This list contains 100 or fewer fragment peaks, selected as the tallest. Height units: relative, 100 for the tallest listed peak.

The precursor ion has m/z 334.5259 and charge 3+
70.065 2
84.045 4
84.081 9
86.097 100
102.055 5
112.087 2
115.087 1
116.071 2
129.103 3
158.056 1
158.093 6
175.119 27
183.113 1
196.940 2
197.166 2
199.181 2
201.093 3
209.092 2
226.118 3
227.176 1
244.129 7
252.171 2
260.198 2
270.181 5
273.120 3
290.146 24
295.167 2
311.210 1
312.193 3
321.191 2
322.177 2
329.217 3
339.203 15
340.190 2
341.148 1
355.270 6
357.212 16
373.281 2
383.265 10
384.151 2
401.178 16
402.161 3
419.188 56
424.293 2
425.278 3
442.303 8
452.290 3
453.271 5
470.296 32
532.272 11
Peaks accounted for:
- y1+ +R, 175.12
- y2+ +D, 290.15
- y3+ +E, 419.19
- y4+ +I, 532.27
- b2+ +DK, 244.13
- b3+ +L, 357.21
- b4+ +L, 470.30
- y1-NH3+, 158.09
- y2-NH3+, 273.12
- y3-H2O+, 401.18
- y3-NH3+, 402.16
- y3-H2O++, 201.09
- b2-H2O+, 226.12
- b3-H2O+, 339.20
- b3-NH3+, 340.19
- b4-H2O+, 452.29
- b4-NH3+, 453.27
- a3+, 329.22
- a4+, 442.30
- internal LL-CO, 199.18
- internal LL, 227.18
- internal KLL, 355.27
- imm E-H2O, 84.05
- imm K-NH3, 84.08
- imm L/I, 86.10
- imm E, 102.06
- imm R-NH3, 112.09
Candidates, best first:
1. DKLLIEDR (confidence 99%)
Modifications: none
Molecular formula: C43H76N12O15
Monoisotopic mass: 1000.5553 Da
Matched intensity: 87%
Backbone bonds with an ion: 6 of 7
Protein match: Multicopper oxidase (SMACR_03042, A0A8S8ZTW7)
Neutral mass: 1000.556 Da
Residues the ladder does not order: D1-K2

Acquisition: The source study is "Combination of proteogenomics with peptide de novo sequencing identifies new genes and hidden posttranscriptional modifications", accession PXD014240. The biological material was derived from Sordaria macrospora. Sample conditions: strain: R19027 (wild type); genotype: wild type; genome: PRJNA391581; material: mycelium; time: 7 days; medium: BMM liquid medium; method: trypsin digestion, pH 8. enzyme=trypsin.